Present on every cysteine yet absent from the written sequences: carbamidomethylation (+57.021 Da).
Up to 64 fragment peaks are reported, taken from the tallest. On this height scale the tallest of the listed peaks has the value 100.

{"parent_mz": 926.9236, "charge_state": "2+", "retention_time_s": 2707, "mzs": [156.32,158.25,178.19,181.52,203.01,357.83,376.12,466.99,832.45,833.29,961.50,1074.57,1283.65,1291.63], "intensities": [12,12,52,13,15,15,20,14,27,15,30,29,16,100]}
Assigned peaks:
832.45: y(7)+
961.50: y(8)+ +E
1074.57: y(9)+ +L
1291.63: y(11)+ +GC
376.12: b(3)+ +MED
First choice: MEDSVGCLETAEEVKR
Estimated probability: 0.90
Other contenders: none close
Monoisotopic mass: 1851.8343 Da
Mass error: -0.9 ppm
Bond coverage: 5 of 15
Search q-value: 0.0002
Protein: Myosin-9 (MYH9, P35579)
Location: 1373-1388
Measured neutral mass: 1851.833 Da

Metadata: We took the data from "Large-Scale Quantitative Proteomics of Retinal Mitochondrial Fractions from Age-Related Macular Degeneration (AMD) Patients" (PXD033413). The sample analysed here came from Homo sapiens. Proteins were subjected to digestion with trypsin. Note that the instrument was Orbitrap Fusion Lumos.